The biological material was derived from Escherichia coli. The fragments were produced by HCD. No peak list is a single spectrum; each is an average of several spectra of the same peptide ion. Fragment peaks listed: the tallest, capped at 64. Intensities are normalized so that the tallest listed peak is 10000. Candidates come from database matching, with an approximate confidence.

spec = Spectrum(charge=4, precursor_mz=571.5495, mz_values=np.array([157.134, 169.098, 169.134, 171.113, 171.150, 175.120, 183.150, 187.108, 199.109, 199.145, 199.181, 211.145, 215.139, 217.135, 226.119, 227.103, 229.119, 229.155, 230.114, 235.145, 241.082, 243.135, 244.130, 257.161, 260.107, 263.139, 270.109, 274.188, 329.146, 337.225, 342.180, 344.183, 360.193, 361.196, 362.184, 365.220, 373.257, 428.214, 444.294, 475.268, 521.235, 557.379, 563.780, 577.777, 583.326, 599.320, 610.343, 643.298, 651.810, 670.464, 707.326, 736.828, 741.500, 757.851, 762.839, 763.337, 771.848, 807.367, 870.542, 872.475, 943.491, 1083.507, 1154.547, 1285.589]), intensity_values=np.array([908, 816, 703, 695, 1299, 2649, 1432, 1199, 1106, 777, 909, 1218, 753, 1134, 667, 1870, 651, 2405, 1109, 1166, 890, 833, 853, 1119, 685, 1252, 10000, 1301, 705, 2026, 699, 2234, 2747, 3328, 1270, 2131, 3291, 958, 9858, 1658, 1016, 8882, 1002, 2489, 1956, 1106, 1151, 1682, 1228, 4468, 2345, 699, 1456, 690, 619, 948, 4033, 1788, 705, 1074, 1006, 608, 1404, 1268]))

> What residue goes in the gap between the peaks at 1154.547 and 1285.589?
The gap is 131.042, which matches methionine (M), residue mass 131.040.

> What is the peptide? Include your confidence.
APTDGEQDRALMQEALLAVVR
P(correct): 99%
Also possible: none

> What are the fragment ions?
ion	m/z
b2	169.098
internal AV	171.113
internal VV-CO	171.150
y1	175.120
internal PT	199.109
internal VV	199.145
y2-NH3	257.161
internal MQ	260.107
y2	274.188
internal QEA	329.146
y3	373.257
y4	444.294
b10 2+	521.235
y5	557.379
b11 2+	577.777
b12 2+	643.298
y6	670.464
b13 2+	707.326
y7	741.500
b14-H2O 2+	762.839
b14-NH3 2+	763.337
b14 2+	771.848
b15 2+	807.367
y8	870.542
b11	1154.547
b12	1285.589

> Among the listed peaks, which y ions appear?
y1, y2, y3, y4, y5, y6, y7 and y8.

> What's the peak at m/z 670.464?
Ion: y6. m/z: 670.464. Corresponds to the last 6 residues (LLAVVR), charge 1+.

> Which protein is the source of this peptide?
Leucine--tRNA ligase (leuS, P07813), residues 739 to 759.